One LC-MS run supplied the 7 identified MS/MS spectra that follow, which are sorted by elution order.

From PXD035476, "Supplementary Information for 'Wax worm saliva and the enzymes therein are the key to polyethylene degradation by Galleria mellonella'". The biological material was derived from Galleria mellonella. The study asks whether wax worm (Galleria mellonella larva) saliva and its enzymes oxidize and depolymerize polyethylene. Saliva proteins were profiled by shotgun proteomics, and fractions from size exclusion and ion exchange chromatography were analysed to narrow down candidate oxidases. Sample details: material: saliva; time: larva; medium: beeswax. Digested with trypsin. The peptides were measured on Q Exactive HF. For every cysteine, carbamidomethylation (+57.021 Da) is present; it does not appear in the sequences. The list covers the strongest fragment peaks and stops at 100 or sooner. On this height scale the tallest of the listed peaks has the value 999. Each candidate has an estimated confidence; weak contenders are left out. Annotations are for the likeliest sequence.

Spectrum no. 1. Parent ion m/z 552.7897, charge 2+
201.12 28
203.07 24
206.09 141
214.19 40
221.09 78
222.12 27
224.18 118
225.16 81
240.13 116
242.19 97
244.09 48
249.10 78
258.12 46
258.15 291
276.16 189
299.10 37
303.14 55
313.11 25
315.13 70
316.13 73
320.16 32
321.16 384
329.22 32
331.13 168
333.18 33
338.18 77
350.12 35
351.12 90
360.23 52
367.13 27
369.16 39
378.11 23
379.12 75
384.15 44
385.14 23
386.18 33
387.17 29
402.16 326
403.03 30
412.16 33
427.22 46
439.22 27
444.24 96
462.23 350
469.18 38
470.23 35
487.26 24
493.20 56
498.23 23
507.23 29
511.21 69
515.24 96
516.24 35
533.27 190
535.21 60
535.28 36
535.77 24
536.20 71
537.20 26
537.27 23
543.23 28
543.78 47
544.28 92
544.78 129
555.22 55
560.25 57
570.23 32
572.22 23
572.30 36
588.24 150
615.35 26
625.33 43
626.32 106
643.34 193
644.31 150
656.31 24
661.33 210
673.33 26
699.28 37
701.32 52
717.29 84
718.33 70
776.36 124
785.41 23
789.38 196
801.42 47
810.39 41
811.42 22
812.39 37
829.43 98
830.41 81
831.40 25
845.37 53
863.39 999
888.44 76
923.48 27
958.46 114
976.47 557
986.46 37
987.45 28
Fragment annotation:
* 276.16 = y2+ +EK
* 462.23 = y3+ +W
* 533.27 = y4+ +A
* 661.33 = y5+ +Q
* 776.36 = y6+ +D
* 863.39 = y7+ +S
* 976.47 = y8+ +L
* 242.19 = b2+ +KL
* 329.22 = b3+ +S
* 444.24 = b4+ +D
* 572.30 = b5+ +Q
* 643.34 = b6+ +A
* 829.43 = b7+ +W
* 958.46 = b8+ +E
* 258.15 = y2-H2O+
* 516.24 = y4-NH3+
* 845.37 = y7-H2O+
* 224.18 = b2-H2O+
* 225.16 = b2-NH3+
* 427.22 = b4-NH3+
* 625.33 = b6-H2O+
* 626.32 = b6-NH3+
* 811.42 = b7-H2O+
* 812.39 = b7-NH3+
* 214.19 = a2+
* 615.35 = a6+
* 801.42 = a7+
* 543.78 = p-H2O++
* 201.12 = internal LS
* 203.07 = internal SD
* 244.09 = internal DQ
* 258.12 = internal AW
* 313.11 = internal SDQ-H2O
* 315.13 = internal DQA
* 316.13 = internal WE
* 331.13 = internal SDQ
* 369.16 = internal AWE-H2O
* 386.18 = internal QAW
* 387.17 = internal AWE
* 402.16 = internal SDQA
Putative peptide: KLSDQAWEK (almost certain)
Mods: none; Monoisotopic mass: 1103.5611 Da; Precursor error: +3.4 ppm; Backbone bonds with an ion: 8 of 8

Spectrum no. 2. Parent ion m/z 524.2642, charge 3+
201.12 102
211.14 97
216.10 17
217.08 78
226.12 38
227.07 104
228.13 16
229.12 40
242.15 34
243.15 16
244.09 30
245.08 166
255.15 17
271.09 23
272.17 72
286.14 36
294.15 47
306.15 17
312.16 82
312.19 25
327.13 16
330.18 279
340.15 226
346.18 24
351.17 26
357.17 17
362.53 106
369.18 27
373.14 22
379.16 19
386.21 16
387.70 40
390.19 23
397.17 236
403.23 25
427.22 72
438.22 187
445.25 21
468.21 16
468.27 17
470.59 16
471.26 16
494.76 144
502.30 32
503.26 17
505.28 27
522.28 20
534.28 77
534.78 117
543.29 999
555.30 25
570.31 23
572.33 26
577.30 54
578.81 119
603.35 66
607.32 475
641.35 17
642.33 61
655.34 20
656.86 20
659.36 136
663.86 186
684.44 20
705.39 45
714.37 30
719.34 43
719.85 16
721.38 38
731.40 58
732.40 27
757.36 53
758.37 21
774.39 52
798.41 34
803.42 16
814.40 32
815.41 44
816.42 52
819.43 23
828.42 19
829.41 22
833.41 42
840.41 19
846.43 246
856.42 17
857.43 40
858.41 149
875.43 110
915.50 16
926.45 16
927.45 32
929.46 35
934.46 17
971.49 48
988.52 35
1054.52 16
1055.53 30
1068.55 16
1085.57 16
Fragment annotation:
* 272.17 = y2+ +PR
* 572.33 = y5+ +SGR
* 659.36 = y6+ +S
* 330.18 = y6++
* 774.39 = y7+ +D
* 387.70 = y7++
* 875.43 = y8+ +T
* 438.22 = y8++
* 988.52 = y9+ +L
* 494.76 = y9++
* 1085.57 = y10+ +P
* 543.29 = y10++
* 578.81 = y11++ +A
* 607.32 = y12++ +G
* 663.86 = y13++ +L
* 721.38 = y14++ +D
* 245.08 = b2+ +ED
* 255.15 = y2-NH3+
* 468.27 = y4-NH3+
* 555.30 = y5-NH3+
* 641.35 = y6-H2O+
* 642.33 = y6-NH3+
* 757.36 = y7-NH3+
* 857.43 = y8-H2O+
* 858.41 = y8-NH3+
* 971.49 = y9-NH3+
* 1068.55 = y10-NH3+
* 534.28 = y10-H2O++
* 534.78 = y10-NH3++
* 227.07 = b2-H2O+
* 340.15 = b3-H2O+
* 397.17 = b4-H2O+
* 468.21 = b5-H2O+
* 217.08 = a2+
* 201.12 = internal DL-CO
* 211.14 = internal PL
* 226.12 = internal GAP
* 229.12 = internal DL
* 242.15 = internal LGA
* 286.14 = internal DLG
* 312.19 = internal PLT
* 427.22 = internal PLTD
Putative peptide: EDLGAPLTDSSGRPR (highly likely)
Mods: none; Monoisotopic mass: 1569.7747 Da; Precursor error: -2.5 ppm; Backbone bonds with an ion: 11 of 14

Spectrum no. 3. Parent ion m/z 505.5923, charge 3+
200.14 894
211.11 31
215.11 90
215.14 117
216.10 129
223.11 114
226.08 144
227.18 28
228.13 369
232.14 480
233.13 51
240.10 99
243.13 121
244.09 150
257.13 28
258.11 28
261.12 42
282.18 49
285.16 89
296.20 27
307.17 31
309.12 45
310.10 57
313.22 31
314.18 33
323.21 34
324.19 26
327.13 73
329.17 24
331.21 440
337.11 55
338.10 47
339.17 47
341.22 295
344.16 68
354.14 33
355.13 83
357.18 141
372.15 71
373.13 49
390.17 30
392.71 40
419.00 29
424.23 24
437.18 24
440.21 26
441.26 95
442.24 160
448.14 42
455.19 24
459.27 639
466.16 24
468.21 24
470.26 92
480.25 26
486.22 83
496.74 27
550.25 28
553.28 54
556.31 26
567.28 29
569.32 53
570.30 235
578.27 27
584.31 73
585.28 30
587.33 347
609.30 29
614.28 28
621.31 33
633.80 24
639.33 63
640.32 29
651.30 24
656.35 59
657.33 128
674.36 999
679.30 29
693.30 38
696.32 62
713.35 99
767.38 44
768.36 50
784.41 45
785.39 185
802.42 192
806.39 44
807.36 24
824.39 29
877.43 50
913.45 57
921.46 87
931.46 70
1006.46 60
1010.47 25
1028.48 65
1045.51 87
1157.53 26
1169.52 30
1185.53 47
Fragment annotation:
* 232.14 = y2+ +GR
* 331.21 = y3+ +V
* 459.27 = y4+ +Q
* 587.33 = y5+ +Q
* 674.36 = y6+ +S
* 802.42 = y7+ +Q
* 931.46 = y8+ +E
* 1045.51 = y9+ +N
* 228.13 = b2+ +NL
* 341.22 = b3+ +L
* 470.26 = b4+ +E
* 584.31 = b5+ +N
* 713.35 = b6+ +E
* 215.11 = y2-NH3+
* 314.18 = y3-NH3+
* 441.26 = y4-H2O+
* 442.24 = y4-NH3+
* 570.30 = y5-NH3+
* 656.35 = y6-H2O+
* 657.33 = y6-NH3+
* 329.17 = y6-NH3++
* 784.41 = y7-H2O+
* 785.39 = y7-NH3+
* 392.71 = y7-H2O++
* 913.45 = y8-H2O+
* 1028.48 = y9-NH3+
* 211.11 = b2-NH3+
* 323.21 = b3-H2O+
* 324.19 = b3-NH3+
* 567.28 = b5-NH3+
* 696.32 = b6-NH3+
* 824.39 = b7-NH3+
* 200.14 = a2+
* 313.22 = a3+
* 556.31 = a5+
* 215.14 = internal LE-CO
* 216.10 = internal QS
* 226.08 = internal EN-H2O
* 227.18 = internal LL
* 240.10 = internal EQ-H2O
* 243.13 = internal LE
* 244.09 = internal EN
* 257.13 = internal QQ
* 258.11 = internal EQ
* 339.17 = internal LEN-H2O
* 344.16 = internal QSQ
* 354.14 = internal NEQ-H2O
* 355.13 = internal ENE-H2O
* 357.18 = internal LEN
* 372.15 = internal NEQ
* 373.13 = internal ENE
* 486.22 = internal LENE
Putative peptide: NLLENEQSQQVGR (almost certain)
Mods: none; Monoisotopic mass: 1513.7485 Da; Precursor error: +4.3 ppm; Backbone bonds with an ion: 10 of 12; Taxon: Galleria mellonella

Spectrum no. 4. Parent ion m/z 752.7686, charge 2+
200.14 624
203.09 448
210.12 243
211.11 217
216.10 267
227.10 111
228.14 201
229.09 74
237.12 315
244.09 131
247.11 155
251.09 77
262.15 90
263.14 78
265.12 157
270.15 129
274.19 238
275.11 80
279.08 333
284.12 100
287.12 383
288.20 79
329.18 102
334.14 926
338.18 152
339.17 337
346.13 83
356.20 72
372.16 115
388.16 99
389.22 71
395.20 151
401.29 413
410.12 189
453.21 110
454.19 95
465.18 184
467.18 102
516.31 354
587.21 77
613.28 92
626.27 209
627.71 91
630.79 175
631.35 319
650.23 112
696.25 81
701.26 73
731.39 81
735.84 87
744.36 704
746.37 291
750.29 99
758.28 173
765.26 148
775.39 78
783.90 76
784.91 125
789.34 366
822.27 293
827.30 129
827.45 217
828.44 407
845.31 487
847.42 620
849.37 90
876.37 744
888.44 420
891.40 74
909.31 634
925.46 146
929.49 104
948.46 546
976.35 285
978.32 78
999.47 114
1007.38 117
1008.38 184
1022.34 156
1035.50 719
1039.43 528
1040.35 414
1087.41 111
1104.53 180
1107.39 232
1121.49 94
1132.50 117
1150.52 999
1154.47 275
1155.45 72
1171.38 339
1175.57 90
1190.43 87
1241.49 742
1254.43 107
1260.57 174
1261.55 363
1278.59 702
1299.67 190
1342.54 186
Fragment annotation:
* 287.12 = y2+ +HM
* 388.16 = y3+ +T
* 650.23 = y5+ +DM[Oxidation]
* 765.26 = y6+ +D
* 822.27 = y7+ +G
* 909.31 = y8+ +S
* 1040.35 = y9+ +M
* 1171.38 = y10+ +M
* 334.14 = b3+ +SVM[Oxidation]
* 465.18 = b4+ +M
* 701.26 = y6-CH4SO+
* 758.28 = y7-CH4SO+
* 845.31 = y8-CH4SO+
* 976.35 = y9-CH4SO+
* 1022.34 = y9-H2O+
* 1107.39 = y10-CH4SO+
* 1254.43 = y11-CH4SO+
* 270.15 = b3-CH4SO+
Putative peptide: SVM[Oxidation]MMSGDDM[Oxidation]THM (almost certain)
Mods: oxidation on M3 and oxidation on M10; Monoisotopic mass: 1503.5172 Da; Precursor error: +3.6 ppm; Backbone bonds with an ion: 8 of 12
Apparently also in the isolation window: QVQDSTTDDDLLR, 2+, precursor 753.36. Ions: b2+ 228.14, y2+ 288.20, y3+ 401.29, y4+ 516.31, y6+ 746.37, y7+ 847.42, y8+ 948.46, y9+ 1035.50, y10+ 1150.52, y11+ 1278.59

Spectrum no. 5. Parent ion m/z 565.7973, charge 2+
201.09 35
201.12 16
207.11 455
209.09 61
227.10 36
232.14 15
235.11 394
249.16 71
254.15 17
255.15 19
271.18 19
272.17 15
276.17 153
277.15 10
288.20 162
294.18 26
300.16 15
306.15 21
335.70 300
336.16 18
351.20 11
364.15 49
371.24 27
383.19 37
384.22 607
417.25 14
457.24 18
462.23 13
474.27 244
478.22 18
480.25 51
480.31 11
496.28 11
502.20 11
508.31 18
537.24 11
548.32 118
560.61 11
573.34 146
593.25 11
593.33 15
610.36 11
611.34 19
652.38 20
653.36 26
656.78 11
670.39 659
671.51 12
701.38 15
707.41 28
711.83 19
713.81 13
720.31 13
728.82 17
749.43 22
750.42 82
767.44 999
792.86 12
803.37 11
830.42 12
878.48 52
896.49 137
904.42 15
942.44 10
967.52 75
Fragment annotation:
* 288.20 = y2+ +LR
* 417.25 = y3+ +E
* 474.27 = y4+ +G
* 573.34 = y5+ +V
* 670.39 = y6+ +P
* 335.70 = y6++
* 767.44 = y7+ +P
* 384.22 = y7++
* 896.49 = y8+ +E
* 967.52 = y9+ +A
* 235.11 = b2+ +YA
* 364.15 = b3+ +E
* 271.18 = y2-NH3+
* 457.24 = y4-NH3+
* 652.38 = y6-H2O+
* 653.36 = y6-NH3+
* 749.43 = y7-H2O+
* 750.42 = y7-NH3+
* 878.48 = y8-H2O+
* 207.11 = a2+
* 336.16 = a3+
* 201.09 = internal AE
* 209.09 = internal EP-H2O
* 227.10 = internal EP
* 254.15 = internal PVG
* 294.18 = internal PPV
* 300.16 = internal GEL
* 351.20 = internal PPVG
* 383.19 = internal PVGE
* 480.25 = internal PPVGE
* 496.28 = internal PVGEL
* 593.33 = internal PPVGEL
Putative peptide: YAEPPVGELR (almost certain)
Mods: none; Monoisotopic mass: 1129.5768 Da; Precursor error: +2.9 ppm; Backbone bonds with an ion: 8 of 9

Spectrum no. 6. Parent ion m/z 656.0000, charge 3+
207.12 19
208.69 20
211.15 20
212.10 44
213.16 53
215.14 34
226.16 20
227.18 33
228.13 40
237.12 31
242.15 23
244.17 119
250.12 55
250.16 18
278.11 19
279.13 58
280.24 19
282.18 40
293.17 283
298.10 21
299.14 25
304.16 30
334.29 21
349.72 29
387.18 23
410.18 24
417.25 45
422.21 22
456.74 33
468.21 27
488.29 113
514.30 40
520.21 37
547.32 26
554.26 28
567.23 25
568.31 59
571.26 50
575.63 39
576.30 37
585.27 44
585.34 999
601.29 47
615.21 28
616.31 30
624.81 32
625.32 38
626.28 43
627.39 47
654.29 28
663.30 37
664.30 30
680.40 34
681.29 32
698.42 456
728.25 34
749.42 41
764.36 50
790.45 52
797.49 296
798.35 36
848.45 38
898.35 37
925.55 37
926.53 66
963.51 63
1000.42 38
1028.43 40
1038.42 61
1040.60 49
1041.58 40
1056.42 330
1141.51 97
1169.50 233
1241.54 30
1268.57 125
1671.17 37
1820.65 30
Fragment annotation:
* 304.16 = y2+ +ER
* 417.25 = y3+ +L
* 488.29 = y4+ +A
* 585.34 = y5+ +P
* 293.17 = y5++
* 698.42 = y6+ +L
* 349.72 = y6++
* 797.49 = y7+ +V
* 626.28 = b6+
* 1056.42 = b12+
* 1169.50 = b13+ +L
* 1268.57 = b14+ +V
* 568.31 = y5-NH3+
* 680.40 = y6-H2O+
* 212.10 = b3-H2O+
* 1038.42 = b12-H2O+
* 1141.51 = a13+
* 211.15 = internal LP
* 213.16 = internal LV
* 228.13 = internal GGL
* 282.18 = internal LPA
* 298.10 = internal CH
Putative peptide: GTAVCHGDSGGGLVLPALER (highly likely)
Mods: only the fixed ones; Monoisotopic mass: 1964.9738 Da; Precursor error: +2.2 ppm; Backbone bonds with an ion: 8 of 19; Taxon: Galleria mellonella

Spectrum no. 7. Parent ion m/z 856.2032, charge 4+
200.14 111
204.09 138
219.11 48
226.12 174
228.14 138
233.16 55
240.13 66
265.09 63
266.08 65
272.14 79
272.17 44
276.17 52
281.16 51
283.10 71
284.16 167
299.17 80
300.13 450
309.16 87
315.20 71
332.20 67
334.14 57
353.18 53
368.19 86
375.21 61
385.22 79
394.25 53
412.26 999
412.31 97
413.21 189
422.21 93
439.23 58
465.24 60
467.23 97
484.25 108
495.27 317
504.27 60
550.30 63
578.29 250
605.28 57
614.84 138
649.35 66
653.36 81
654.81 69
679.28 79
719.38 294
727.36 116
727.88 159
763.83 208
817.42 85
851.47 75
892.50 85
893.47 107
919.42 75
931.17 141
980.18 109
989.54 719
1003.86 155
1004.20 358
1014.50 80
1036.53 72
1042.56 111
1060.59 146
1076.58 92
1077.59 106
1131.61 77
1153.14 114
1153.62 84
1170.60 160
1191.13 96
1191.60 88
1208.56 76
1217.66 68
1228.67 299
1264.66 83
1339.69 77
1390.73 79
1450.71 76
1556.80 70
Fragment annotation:
* 315.20 = y3+ +PAK
* 412.26 = y4+ +P
* 892.50 = y10+
* 989.54 = y11+ +P
* 495.27 = y11++
* 1060.59 = y12+ +A
* 1131.61 = y13+ +A
* 1228.67 = y14+ +P
* 614.84 = y14++
* 1339.69 = y29++
* 893.47 = y29+++
* 931.17 = y30+++ +I
* 980.18 = y31+++ +F
* 1003.86 = y32+++ +A
* 300.13 = b3+ +NAN
* 413.21 = b4+ +I
* 484.25 = b5+ +A
* 1004.20 = b32+++
* 1036.53 = b33+++ +P
* 200.14 = y2-H2O+
* 394.25 = y4-H2O+
* 1042.56 = y12-H2O+
* 283.10 = b3-NH3+
* 467.23 = b5-NH3+
* 272.14 = a3+
* 385.22 = a4+
* 219.11 = internal AF
* 226.12 = internal PQ
* 228.14 = internal NI
* 240.13 = internal PAA
* 299.17 = internal ANI
* 332.20 = internal IAF
* 353.18 = internal APPS
* 368.19 = internal QPAA
* 465.24 = internal PQPAA
Putative peptide: NANIAFINMEGGGGVRPAAKPQPAAPPSGPAAPPAK (highly likely)
Mods: none; Monoisotopic mass: 3420.7725 Da; Precursor error: +3.3 ppm; Backbone bonds with an ion: 12 of 35; Taxon: Galleria mellonella